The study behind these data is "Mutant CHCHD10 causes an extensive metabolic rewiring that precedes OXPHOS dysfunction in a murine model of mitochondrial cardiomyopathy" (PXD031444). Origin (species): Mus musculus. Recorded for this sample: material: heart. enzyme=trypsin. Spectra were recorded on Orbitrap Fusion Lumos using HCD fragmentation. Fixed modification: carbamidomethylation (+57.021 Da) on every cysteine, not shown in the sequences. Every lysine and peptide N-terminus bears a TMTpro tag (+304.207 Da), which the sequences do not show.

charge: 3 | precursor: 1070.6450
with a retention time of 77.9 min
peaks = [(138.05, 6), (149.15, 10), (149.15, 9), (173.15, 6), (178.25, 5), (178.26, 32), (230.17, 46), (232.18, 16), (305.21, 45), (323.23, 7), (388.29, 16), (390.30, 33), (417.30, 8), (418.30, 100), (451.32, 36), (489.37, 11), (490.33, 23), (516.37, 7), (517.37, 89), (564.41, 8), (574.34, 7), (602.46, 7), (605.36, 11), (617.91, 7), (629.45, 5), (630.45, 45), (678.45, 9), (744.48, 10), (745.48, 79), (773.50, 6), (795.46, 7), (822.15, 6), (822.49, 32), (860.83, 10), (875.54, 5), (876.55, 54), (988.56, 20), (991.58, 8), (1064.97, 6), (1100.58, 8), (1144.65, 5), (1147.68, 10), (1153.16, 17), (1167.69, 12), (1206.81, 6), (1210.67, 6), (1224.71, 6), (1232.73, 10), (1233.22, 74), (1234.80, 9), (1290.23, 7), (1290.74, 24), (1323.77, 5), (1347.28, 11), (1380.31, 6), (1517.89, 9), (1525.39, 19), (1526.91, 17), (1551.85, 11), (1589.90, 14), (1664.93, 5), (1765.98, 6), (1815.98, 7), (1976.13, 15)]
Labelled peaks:
* 451.32 = y1
* 564.41 = y2
* 678.45 = y3
* 876.55 = y5
* 991.58 = y6
* 1147.68 = y7
* 574.34 = y7++
* 1551.85 = y10
* 1664.93 = y11
* 1765.98 = y12
* 1976.13 = y14
* 988.56 = y14++
* 1233.22 = y16++
* 1290.74 = y17++
* 860.83 = y17+++
* 1347.28 = y18++
* 418.30 = b1
* 517.37 = b2
* 630.45 = b3
* 745.48 = b4
* 1234.80 = b6
* 617.91 = b6++
* 773.50 = b9++
* 1167.69 = b15++
* 1323.77 = b18++
* 1380.31 = b19++
* 1224.71 = y16-NH3++
* 390.30 = a1
* 489.37 = a2
* 602.46 = a3
* 1206.81 = a6
* 1064.97 = parent-NH3+++
* 490.33 = int. GK
* 605.36 = int. N(+0.98)GK
* 305.21 = cleaved tag
Sequences that fit:
  LVIN(+0.98)GKPITIFQERDPTNIK (0.99)
PTMs: deamidation on N4 | Elemental formula: C128[13C]21H248N30[15N]6O40 | Theoretical neutral mass: 3208.9005 Da | Mass error: +3.9 ppm | Intensity explained: 70% | Stretches of unproven order: G5-K6, P7-I8, F11-E13, P16-T17